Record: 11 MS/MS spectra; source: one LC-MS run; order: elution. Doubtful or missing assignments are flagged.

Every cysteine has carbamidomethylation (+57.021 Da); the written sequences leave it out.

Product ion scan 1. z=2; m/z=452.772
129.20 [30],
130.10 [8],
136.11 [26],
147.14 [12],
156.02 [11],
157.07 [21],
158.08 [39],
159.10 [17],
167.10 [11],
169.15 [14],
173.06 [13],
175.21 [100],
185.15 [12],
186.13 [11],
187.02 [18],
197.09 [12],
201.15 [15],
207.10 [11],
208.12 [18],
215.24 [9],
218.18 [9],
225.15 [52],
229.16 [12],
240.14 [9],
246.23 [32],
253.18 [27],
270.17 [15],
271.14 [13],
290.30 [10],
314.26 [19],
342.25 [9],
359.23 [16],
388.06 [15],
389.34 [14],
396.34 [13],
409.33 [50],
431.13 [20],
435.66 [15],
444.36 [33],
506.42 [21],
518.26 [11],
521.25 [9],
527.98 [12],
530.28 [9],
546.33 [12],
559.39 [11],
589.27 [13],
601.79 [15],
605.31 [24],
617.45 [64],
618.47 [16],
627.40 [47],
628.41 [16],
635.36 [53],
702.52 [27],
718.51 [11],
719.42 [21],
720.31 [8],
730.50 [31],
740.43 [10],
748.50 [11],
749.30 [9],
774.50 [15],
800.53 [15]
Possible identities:
  LREFALR	99%
Intensity explained: 31%
Protein: 1,4-alpha-glucan branching enzyme (MSMEG_2349, A0QUV4)
Order not shown by the fragments: none
Annotation:
175.21	y1
359.23	y3
506.42	y4
635.36	y5
396.34	y6++
270.17	b2
546.33	b4
617.45	b5
730.50	b6
342.25	y3-NH3
774.50	y6-NH3
253.18	b2-NH3
618.47	b5 13C

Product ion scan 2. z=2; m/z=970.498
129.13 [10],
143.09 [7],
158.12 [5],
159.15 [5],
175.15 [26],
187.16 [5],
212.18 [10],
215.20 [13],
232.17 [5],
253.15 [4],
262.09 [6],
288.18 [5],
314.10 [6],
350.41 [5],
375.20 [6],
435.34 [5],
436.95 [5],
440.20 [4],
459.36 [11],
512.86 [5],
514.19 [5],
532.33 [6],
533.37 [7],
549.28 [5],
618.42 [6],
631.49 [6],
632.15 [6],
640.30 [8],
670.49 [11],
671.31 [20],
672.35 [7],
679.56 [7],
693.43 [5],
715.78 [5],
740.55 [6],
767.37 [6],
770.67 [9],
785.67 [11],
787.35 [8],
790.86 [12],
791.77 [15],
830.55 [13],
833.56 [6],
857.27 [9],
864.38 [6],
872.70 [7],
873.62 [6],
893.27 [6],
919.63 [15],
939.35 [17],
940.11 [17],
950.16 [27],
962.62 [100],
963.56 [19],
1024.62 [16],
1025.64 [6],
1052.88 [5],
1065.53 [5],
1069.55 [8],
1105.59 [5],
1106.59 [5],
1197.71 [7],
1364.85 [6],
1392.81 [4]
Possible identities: unknown

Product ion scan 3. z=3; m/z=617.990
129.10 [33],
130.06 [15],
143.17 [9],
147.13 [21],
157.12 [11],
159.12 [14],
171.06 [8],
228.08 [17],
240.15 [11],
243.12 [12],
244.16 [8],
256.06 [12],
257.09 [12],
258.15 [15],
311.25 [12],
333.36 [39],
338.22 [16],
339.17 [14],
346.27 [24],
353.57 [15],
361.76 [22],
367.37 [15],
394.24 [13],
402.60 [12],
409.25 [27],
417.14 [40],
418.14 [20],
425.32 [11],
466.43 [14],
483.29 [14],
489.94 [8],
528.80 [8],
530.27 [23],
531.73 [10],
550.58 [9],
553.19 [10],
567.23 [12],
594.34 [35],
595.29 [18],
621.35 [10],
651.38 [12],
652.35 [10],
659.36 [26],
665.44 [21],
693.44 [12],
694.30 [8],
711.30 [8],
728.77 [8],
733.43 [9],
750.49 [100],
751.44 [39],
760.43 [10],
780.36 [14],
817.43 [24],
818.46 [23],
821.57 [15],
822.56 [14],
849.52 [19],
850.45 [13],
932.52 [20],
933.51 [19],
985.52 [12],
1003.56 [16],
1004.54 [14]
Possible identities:
  SIHAGQVGVADGTELAAQK	99%
Intensity explained: 51%
Protein: Urocanate hydratase (hutU, A0QRN3)
Order not shown by the fragments: S1-H3, G5-Q6, A17-Q18
Annotation:
147.13	y1
346.27	y3
417.14	y4
530.27	y5
659.36	y6
760.43	y7
817.43	y8
932.52	y9
1003.56	y10
338.22	b3
409.25	b4
594.34	b6
693.44	b7
750.49	b8
849.52	b9
425.32	b9++
129.10	y1-H2O
258.15	y2-NH3
733.43	b8-NH3
665.44	a7
595.29	b6 13C
751.44	b8 13C
850.45	b9 13C

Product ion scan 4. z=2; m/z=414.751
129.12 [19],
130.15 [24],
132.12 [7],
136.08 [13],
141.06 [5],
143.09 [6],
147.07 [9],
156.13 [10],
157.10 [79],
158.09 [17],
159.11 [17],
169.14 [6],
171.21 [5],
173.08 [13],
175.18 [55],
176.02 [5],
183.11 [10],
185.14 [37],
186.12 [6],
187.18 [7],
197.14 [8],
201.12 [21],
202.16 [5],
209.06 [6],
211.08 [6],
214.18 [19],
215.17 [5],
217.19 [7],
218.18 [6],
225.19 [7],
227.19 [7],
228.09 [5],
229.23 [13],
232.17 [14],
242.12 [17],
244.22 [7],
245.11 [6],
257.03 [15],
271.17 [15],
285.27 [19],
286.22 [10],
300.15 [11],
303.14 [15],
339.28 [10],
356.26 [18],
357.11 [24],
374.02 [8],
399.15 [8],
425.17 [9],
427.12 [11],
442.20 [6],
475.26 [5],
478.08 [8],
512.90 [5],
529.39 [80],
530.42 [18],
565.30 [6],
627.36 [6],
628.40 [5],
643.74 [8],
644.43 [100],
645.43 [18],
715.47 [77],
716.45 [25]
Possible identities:
  LADIQIR	95%
Intensity explained: 48%
Protein: Glycerate kinase (MSMEG_2528, A0QVC7)
Order not shown by the fragments: I4-I6
Annotation:
175.18	y1
529.39	y4
644.43	y5
715.47	y6
185.14	b2
300.15	b3
627.36	y5-NH3
157.10	a2
530.42	y4 13C
645.43	y5 13C
716.45	y6 13C

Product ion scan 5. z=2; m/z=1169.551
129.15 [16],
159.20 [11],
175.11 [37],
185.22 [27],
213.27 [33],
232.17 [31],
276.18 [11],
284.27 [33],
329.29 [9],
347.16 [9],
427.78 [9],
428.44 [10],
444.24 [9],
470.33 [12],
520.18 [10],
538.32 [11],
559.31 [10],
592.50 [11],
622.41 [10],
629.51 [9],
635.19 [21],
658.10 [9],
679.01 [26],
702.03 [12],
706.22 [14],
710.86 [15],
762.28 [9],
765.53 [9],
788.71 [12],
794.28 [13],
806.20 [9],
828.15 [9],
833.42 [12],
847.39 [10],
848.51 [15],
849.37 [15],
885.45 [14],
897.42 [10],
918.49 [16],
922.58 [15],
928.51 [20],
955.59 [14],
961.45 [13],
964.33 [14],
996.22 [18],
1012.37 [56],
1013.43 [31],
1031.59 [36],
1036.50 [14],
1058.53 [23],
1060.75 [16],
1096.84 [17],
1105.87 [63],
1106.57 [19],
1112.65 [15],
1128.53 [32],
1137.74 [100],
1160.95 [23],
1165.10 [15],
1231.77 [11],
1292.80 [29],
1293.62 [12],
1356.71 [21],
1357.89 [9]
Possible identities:
  VIAFGAEDDPSKFNM(+15.99)AHM(+15.99)GLR	90%
Intensity explained: 18%
Protein: glycogen phosphorylase (MSMEG_4915, A0R1Y2)
Order not shown by the fragments: V1-I2, F4-A6, E7-D9, P10-F13, M15-A16, H17-L20
Annotation:
175.11	y1
629.51	y5
847.39	y7
961.45	y8
710.86	y12++
213.27	b2
284.27	b3
559.31	b6
918.49	b9
470.33	b5-H2O
185.22	a2

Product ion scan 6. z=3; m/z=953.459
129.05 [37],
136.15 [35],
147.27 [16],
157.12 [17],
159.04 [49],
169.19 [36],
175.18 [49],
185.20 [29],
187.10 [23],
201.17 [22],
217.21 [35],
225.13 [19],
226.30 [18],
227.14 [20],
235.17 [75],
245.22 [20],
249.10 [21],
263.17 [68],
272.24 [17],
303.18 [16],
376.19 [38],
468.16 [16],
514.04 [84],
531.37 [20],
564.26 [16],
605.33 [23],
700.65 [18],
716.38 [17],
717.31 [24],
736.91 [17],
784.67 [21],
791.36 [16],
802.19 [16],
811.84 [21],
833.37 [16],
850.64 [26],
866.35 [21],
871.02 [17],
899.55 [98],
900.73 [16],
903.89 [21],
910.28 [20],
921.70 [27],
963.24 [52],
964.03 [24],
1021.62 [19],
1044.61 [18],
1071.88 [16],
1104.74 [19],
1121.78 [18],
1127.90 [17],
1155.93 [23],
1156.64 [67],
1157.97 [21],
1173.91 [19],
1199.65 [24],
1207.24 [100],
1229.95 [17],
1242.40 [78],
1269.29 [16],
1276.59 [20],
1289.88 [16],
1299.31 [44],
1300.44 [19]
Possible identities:
  VYLATGLTDVGRPEAEHEEADMEVAR	90%
Intensity explained: 29%
Protein: NTP pyrophosphohydrolase including oxidative damage repair enzymes (MSMEI_3655, I7G3I3)
Order not shown by the fragments: V1-Y2, A4-T5, G6-D9, V10-E14, A15-E19, A20-A25
Annotation:
175.18	y1
791.36	y7
963.24	y17++
1155.93	y21++
1242.40	y23++
263.17	b2
376.19	b3
736.91	b14++
157.12	y1-H2O
245.22	b2-H2O
235.17	a2
303.18	y5++ or b6++
605.33	y5 or b6
1127.90	b21++ or y20++
136.15	immonium Y

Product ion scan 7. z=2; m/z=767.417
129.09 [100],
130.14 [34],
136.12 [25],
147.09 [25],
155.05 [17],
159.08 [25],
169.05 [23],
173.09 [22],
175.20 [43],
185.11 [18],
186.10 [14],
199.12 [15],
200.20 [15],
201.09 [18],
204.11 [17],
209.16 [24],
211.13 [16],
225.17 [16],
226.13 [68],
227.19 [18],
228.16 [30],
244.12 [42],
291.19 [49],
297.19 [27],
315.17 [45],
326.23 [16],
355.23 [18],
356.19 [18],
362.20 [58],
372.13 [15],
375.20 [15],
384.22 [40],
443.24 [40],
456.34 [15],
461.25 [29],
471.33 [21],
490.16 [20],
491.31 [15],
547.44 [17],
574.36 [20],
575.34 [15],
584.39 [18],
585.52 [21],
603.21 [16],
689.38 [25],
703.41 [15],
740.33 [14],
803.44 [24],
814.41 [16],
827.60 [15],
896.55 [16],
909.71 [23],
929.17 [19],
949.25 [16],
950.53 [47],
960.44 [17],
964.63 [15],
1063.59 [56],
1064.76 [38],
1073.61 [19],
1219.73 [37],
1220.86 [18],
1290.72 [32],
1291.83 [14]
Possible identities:
  DKAGVLFNDLVASGK	99%
Intensity explained: 57%
Protein: Urocanate hydratase (hutU, A0QRN3)
Order not shown by the fragments: D1-K2
Annotation:
147.09	y1
204.11	y2
291.19	y3
362.20	y4
461.25	y5
574.36	y6
689.38	y7
803.44	y8
950.53	y9
1063.59	y10
1219.73	y12
1290.72	y13
244.12	b2
315.17	b3
372.13	b4
471.33	b5
584.39	b6
960.44	b9
1073.61	b10
129.09	y1-H2O
226.13	b2-H2O
297.19	b3-H2O
355.23	b4-NH3
703.41	a7
443.24	a5 or y5-H2O
1064.76	y10 13C
1220.86	y12 13C
1291.83	y13 13C

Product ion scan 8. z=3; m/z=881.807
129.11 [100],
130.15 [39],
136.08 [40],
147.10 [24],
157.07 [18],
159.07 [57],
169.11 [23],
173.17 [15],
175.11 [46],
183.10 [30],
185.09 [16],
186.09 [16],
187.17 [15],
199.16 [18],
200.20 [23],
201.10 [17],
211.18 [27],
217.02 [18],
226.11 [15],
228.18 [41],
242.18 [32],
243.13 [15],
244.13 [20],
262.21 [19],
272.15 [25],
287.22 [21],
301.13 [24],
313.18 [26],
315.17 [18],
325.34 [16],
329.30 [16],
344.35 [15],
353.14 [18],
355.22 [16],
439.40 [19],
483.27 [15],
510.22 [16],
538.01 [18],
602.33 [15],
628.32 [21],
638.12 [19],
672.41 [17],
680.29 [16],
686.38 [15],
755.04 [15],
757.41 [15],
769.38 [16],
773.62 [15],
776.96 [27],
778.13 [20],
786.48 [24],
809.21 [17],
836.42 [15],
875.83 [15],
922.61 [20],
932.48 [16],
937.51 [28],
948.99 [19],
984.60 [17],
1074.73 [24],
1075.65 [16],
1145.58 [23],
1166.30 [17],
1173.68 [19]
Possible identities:
  LKAPLLDYLASDGIVHSLDMATTAK	90%
Intensity explained: 28%
Protein: Diaminobutyrate--2-oxoglutarate transaminase (ectB, A0QZ52)
Order not shown by the fragments: L1-K2, P4-L5, L6-L9, S11-D12, G13-I14, S17-A24
Annotation:
147.10	y1
937.51	y9
538.01	y10++
1173.68	y11
672.41	y13++
773.62	y15++
809.21	y16++
1166.30	y22++
242.18	b2
313.18	b3
157.07	b3++
262.21	b5++
129.11	y1-H2O
875.83	prec-H2O+++
136.08	immonium Y

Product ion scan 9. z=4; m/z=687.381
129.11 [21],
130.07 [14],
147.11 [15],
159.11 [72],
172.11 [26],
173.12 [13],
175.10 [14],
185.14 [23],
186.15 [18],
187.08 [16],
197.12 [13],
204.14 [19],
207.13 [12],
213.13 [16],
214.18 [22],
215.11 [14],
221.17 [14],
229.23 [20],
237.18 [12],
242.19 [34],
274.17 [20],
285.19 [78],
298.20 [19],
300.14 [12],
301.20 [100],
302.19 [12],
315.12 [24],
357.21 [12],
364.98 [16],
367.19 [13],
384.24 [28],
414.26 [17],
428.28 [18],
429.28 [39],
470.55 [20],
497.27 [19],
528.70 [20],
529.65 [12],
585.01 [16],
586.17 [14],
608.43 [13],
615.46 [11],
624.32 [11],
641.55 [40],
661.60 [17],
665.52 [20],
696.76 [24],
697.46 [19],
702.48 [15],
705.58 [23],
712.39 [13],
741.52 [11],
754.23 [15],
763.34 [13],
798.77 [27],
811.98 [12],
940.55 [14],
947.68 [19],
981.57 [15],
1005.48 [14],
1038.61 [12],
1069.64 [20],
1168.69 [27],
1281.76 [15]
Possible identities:
  NGLVLQIDGQLWQIVEFQHVKPGK	99%
Intensity explained: 50%
Protein: Elongation factor P (efp, A0QWR4)
Order not shown by the fragments: N1-G2, Q6-D8, G9-Q10, F17-Q18, H19-V20
Annotation:
147.11	y1
204.14	y2
301.20	y3
429.28	y4
665.52	y6
940.55	y8
1069.64	y9
1168.69	y10
585.01	y10++
1281.76	y11
641.55	y11++
705.58	y12++
798.77	y13++
947.68	y16++
172.11	b2
285.19	b3
384.24	b4
497.27	b5
1038.61	b10
129.11	y1-H2O
367.19	b4-NH3
159.11	immonium W

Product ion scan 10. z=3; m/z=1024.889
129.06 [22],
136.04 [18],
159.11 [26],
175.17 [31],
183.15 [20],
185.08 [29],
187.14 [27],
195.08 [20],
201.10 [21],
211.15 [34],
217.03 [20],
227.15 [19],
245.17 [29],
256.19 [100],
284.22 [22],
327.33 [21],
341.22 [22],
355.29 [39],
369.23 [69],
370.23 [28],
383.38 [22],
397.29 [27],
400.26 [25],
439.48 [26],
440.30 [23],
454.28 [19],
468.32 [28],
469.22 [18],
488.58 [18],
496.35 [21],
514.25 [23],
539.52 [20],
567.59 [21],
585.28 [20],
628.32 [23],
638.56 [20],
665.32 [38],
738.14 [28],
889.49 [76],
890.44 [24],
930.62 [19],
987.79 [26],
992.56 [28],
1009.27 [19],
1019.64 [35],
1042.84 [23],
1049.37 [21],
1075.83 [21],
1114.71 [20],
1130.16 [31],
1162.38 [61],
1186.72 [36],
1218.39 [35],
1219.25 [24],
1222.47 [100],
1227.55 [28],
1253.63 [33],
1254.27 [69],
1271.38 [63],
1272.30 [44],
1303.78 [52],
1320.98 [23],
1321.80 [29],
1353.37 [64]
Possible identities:
  AALLVVALSERPDLLM(+15.99)AATEDVLHQPQR	90%
Intensity explained: 27%
Protein: Homoserine kinase (thrB, A0R219)
Order not shown by the fragments: A1-L3, L8-A18, T19-E20, V22-L23, H24-Q25, P26-Q27
Annotation:
175.17	y1
400.26	y3
665.32	y5
439.48	y7++
992.56	y8
1222.47	y10
1218.39	y21++
1253.63	y22++
256.19	b3
369.23	b4
468.32	b5
284.22	b6++
341.22	a4

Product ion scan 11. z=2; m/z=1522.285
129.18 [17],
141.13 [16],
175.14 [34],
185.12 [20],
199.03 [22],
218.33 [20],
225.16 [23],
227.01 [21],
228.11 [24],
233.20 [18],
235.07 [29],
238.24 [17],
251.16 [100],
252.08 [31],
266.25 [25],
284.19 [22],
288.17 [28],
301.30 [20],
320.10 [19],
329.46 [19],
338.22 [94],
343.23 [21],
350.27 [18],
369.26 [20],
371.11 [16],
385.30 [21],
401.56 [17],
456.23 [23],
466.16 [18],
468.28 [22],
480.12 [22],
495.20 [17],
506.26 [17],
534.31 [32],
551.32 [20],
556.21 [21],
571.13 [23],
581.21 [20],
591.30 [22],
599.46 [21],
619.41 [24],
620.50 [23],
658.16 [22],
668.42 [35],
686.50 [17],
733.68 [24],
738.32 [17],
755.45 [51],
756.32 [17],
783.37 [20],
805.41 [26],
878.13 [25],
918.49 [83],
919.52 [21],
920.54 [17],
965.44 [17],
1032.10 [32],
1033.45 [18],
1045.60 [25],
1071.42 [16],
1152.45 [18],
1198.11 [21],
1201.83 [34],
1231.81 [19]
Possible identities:
  LHSPVAETTITVDSEGFILDYPGLAERI	90%
Intensity explained: 30%
Order not shown by the fragments: L1-H2, P4-V5, A6-L19, P22-E26, R27-I28
Annotation:
288.17	y2
755.45	y7
918.49	y8
1033.45	y9
251.16	b2
338.22	b3
534.31	b5
233.20	b2-H2O
320.10	b3-H2O
506.26	a5
756.32	y7 13C
919.52	y8 13C

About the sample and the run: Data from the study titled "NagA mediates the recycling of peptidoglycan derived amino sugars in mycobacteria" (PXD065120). The sample analysed here came from Mycolicibacterium smegmatis. Experimental condition: material: whole cells; medium: Middlebrook 7H9; time: mid-exponential phase (OD600 0.8); genotype: wild type. Proteins were digested with trypsin. Which instrument? Orbitrap Fusion. Fragment m/z values are accurate only to about 0.5.